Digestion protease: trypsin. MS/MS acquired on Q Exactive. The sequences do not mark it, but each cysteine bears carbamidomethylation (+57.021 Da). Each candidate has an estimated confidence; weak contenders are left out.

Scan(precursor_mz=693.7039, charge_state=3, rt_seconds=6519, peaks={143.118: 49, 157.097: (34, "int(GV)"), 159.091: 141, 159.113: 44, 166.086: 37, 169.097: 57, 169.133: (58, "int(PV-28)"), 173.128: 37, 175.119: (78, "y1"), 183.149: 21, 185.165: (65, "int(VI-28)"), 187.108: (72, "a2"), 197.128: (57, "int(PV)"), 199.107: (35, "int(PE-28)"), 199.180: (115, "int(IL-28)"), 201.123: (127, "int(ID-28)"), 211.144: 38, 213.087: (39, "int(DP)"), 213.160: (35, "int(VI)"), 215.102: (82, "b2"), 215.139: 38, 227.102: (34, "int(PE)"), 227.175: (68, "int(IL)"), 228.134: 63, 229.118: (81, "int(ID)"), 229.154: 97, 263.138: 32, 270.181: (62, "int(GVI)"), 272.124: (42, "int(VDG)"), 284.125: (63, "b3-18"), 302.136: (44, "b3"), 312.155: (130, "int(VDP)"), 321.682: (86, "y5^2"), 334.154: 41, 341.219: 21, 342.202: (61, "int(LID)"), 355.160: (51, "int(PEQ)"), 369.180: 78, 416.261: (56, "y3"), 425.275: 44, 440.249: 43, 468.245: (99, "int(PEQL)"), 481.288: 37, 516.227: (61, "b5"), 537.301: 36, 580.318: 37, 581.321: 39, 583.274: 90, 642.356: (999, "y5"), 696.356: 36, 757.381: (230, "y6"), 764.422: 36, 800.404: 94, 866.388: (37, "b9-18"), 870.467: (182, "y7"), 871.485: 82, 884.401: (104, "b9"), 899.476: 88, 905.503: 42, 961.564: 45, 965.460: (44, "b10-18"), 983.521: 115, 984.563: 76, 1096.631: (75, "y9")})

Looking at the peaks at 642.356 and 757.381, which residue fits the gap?
With a residue mass of 115.027, aspartate (D) matches the gap of 115.025.

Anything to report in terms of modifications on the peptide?
None.

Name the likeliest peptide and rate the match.
VDSVDPVDGVILIDPEQLR
Estimated probability: 99%

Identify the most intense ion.
The signal at m/z 642.356 is annotated y5: the last 5 residues (PEQLR), charge 1+.

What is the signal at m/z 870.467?
The signal at m/z 870.467 corresponds to y7, namely the last 7 residues (IDPEQLR), charge 1+.

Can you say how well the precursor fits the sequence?
theoretical_mz=693.7038; error=+0.2 ppm.

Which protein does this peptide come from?
S-arrestin (saga, Q6NUV2), residues 30 to 48.